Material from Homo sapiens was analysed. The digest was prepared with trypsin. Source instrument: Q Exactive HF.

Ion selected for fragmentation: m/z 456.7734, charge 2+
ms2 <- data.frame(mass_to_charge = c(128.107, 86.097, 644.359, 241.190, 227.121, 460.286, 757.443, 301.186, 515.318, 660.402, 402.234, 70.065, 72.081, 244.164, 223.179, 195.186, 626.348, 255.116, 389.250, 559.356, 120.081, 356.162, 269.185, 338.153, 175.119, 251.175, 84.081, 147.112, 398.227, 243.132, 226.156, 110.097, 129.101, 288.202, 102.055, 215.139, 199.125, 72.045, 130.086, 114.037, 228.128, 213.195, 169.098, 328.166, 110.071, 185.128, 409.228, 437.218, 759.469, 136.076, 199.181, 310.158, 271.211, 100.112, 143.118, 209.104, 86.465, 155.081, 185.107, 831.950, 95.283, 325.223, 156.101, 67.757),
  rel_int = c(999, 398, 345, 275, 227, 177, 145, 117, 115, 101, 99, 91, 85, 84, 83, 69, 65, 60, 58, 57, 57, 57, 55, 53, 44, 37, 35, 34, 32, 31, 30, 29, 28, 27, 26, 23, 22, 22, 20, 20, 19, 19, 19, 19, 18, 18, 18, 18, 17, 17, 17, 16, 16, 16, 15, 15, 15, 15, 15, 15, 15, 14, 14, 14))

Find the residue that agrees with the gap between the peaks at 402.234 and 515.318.
The two peaks differ by 113.084; this matches leucine or isoleucine (L/I), residue mass 113.084.

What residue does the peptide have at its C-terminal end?
The residue is lysine (K).

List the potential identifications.
  (+42.01)-LLELTGPK, 85%

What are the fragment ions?
147.112 [y1], 244.164 [y2], 301.186 [y3], 402.234 [y4], 515.318 [y5], 644.359 [y6], 757.443 [y7], 156.101 [b1], 269.185 [b2], 398.227 [b3], 129.101 [y1-18], 130.086 [y1-17], 226.156 [y2-18], 626.348 [y6-18], 251.175 [b2-18], 128.107 [a1], 241.190 [a2], 155.081 [int GP], 215.139 [int LT], 243.132 [int LE], 70.065 [immonium P], 84.081 [immonium K-17], 86.097 [immonium L/I], 102.055 [immonium E]

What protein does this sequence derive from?
Alpha-1B-glycoprotein (A1BG, P04217), residues 107 to 114.

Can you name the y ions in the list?
y1, y2, y3, y4, y5, y6 and y7.

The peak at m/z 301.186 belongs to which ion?
Assignment for m/z 301.186: y3, i.e. the last 3 residues (GPK), charge 1+.

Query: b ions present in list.
b1, b2 and b3.